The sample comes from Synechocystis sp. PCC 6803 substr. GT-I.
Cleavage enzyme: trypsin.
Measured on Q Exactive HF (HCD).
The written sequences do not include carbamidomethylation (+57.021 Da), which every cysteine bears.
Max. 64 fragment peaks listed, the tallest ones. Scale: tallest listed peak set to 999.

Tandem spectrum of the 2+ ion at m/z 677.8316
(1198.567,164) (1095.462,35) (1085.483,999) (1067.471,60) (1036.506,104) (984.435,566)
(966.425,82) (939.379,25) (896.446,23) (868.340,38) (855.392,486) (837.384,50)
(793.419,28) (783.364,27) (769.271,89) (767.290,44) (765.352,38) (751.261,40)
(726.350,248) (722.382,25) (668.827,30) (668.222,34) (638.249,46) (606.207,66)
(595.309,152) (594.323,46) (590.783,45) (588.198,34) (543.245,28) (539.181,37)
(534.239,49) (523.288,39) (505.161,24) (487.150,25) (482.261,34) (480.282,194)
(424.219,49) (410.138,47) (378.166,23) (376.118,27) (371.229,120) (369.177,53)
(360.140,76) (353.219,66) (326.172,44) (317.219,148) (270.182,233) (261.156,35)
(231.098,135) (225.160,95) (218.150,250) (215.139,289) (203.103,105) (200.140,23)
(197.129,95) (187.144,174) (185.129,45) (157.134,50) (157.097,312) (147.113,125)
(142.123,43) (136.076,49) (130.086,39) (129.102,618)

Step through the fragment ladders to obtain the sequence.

The 2+ precursor ion, m/z 677.8316, has neutral mass 1353.649 Da.

Reading the y ions from the C-terminus, with water plus a proton (19.018) as the start:
y1 147.113: +128.095 = K
y2 218.150: +71.037 = A
y3 317.219: +99.069 = V
y4 480.282: +163.063 = Y
y5 595.309: +115.027 = D
y6 726.350: +131.041 = M
y7 855.392: +129.042 = E
y8 984.435: +129.043 = E
y9 1085.483: +101.048 = T
y10 1198.567: +113.084 = L/I
From the end of the y ladder to the whole peptide (MH+): 156.09 = a gap (could be R, or G + V, in either order)

For the b series, read from the N-terminus and start from a proton (1.007):
b? 157.097: +156.090 = a gap (could be R, or G + V, in either order)
b? 270.182: +113.085 = L/I
b? 371.229: +101.047 = T

Partial sequence: <156.090>LTEEMDYVAK. L stands for leucine or isoleucine, which have the same mass.

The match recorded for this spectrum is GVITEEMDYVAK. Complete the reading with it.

Gap 156.090 -> GV (156.090)
Total: 1353.649 Da calculated, 1353.649 Da from the precursor.

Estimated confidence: 99%
Interpreted peaks:
129.102  a2
130.086  y1-NH3
136.076  imm(Y)
147.113  y1
157.097  b2
187.144  internal-IT-CO
197.129  internal-IT-H2O
200.140  y2-H2O
203.103  internal-TE-CO
215.139  internal-IT
218.150  y2
231.098  internal-TE
270.182  b3
317.219  y3
353.219  b4-H2O
360.140  internal-TEE
371.229  b4
376.118  internal-EMD
378.166  internal-DYV
410.138  internal-MDY
480.282  y4
482.261  b5-H2O
505.161  internal-EEMD
534.239  y9-H2O^2
539.181  internal-EMDY
543.245  y9^2
590.783  y10-H2O^2
595.309  y5
668.827  parent-H2O^2
726.350  y6
837.384  y7-H2O
855.392  y7
966.425  y8-H2O
984.435  y8
1067.471  y9-H2O
1085.483  y9
1198.567  y10